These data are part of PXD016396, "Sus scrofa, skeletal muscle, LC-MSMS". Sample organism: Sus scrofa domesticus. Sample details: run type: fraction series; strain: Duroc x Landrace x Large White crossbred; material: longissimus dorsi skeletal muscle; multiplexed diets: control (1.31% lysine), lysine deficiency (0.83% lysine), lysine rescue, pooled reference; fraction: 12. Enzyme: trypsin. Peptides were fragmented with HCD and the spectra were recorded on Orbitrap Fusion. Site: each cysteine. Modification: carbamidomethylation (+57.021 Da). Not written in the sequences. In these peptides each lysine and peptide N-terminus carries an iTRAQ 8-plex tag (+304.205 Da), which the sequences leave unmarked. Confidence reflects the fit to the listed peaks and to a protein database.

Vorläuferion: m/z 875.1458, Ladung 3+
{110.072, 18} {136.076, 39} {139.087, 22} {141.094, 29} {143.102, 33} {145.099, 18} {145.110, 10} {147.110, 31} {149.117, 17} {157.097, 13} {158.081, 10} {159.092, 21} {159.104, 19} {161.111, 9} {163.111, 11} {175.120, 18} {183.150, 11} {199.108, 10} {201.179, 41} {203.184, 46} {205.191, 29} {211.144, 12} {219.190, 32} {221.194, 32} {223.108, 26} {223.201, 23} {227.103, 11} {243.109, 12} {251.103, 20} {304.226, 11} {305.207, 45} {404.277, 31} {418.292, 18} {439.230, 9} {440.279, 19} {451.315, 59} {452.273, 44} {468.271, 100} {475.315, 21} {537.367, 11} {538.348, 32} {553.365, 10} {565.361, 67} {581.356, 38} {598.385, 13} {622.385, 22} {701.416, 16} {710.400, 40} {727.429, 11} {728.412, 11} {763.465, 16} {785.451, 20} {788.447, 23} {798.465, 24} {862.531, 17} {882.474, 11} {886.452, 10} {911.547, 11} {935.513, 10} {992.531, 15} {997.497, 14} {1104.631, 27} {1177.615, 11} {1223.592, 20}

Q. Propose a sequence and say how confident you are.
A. FLPTVGGQLGTAGQGFSYSK
Confidence in the match: 99%
Other possibilities: -

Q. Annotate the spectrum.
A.
* 136.076 = Y immonium
* 243.109 = internal-GGQ
* 451.315 = y1
* 452.273 = b1
* 537.367 = a2
* 538.348 = y2
* 565.361 = b2
* 701.416 = y3
* 763.465 = b4
* 788.447 = y4
* 862.531 = b5
* 935.513 = y5
* 992.531 = y6
* 1104.631 = b8
* 1177.615 = y8

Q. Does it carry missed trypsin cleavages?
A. No.

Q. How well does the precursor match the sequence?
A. Calculation gives m/z 875.1495, hence an error of -4.2 ppm.

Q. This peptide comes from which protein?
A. Myozenin-1 (MYOZ1, Q4PS85), residues 90 to 109.

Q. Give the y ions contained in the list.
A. y1, y2, y3, y4, y5, y6 and y8.